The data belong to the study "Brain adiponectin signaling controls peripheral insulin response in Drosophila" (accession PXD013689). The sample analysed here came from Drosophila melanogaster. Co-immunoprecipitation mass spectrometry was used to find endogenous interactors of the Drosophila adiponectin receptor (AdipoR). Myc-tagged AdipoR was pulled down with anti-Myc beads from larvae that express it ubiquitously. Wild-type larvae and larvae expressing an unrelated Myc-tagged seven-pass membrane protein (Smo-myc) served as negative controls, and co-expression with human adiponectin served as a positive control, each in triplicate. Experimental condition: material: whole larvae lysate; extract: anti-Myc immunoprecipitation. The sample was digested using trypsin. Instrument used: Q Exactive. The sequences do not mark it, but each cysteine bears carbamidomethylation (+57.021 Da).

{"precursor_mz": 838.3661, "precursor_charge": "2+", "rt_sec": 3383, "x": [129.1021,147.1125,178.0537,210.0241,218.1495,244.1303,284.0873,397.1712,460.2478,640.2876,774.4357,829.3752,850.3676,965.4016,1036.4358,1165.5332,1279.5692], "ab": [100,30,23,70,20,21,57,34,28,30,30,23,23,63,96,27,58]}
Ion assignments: y1 +K (147.1125), y2 +A (218.1495), y4 +NQ (460.2478), y7 +TCE (850.3676), y8 +D (965.4016), y9 +A (1036.4358), y11 +DK (1279.5692), b3 +DN(-nh3)A (284.0873), b4 +I (397.1712), b6 +DK (640.2876), y1-H2O (129.1021), int(DK) (244.1303)
Possible sequences:
#1 DN(-nh3)AIDKADTCENQAK [likely, 70%]